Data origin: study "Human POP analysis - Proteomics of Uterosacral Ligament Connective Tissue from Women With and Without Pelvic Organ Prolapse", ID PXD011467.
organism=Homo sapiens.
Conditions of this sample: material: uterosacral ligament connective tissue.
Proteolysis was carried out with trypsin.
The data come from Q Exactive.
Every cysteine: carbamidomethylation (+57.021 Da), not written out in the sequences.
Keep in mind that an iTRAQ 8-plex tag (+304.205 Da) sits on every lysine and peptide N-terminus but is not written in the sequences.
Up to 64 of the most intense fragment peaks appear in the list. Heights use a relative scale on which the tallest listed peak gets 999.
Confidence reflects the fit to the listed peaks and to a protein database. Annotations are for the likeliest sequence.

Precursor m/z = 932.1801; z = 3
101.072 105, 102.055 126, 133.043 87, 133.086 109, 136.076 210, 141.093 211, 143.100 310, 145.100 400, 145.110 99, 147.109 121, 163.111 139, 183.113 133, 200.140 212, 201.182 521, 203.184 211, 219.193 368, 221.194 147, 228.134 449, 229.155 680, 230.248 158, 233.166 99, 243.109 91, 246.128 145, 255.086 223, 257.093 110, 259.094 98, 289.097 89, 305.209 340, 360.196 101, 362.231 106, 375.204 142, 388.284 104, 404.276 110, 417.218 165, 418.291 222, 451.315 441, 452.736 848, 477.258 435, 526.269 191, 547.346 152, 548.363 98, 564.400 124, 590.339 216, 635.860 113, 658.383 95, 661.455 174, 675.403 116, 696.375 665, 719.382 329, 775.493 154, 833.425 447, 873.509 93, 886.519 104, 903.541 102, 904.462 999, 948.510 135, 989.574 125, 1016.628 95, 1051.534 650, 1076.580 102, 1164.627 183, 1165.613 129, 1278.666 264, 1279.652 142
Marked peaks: 229.155 is y2+ +PL; 661.455 is y3+ +K; 775.493 is y4+ +N; 903.541 is y5+ +Q; 1016.628 is y6+ +I; 362.231 is b1+ +G; 477.258 is b2+ +D; 590.339 is b3+ +L; 719.382 is b4+ +E; 833.425 is b5+ +N; 904.462 is b6+ +A; 1051.534 is b7+ +F; 1164.627 is b8+ +L; 1278.666 is b9+ +N; 886.519 is y5-NH3+; 675.403 is internal QNK; 101.072 is imm. Q; 102.055 is imm. E; 133.043 is imm. C(cam); 305.209 is intact tag
Peptide: GDLENAFLNLVQCIQNKPL, 99%
Mods: only the fixed ones
Chemical formula: C110[13C]14H204N32[15N]2O36S
Error: -4.4 ppm
Bonds covered: 14 of 18
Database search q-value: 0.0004
Species: Homo sapiens
Measured neutral mass: 2793.518 Da
Termini: one end was not made by the enzyme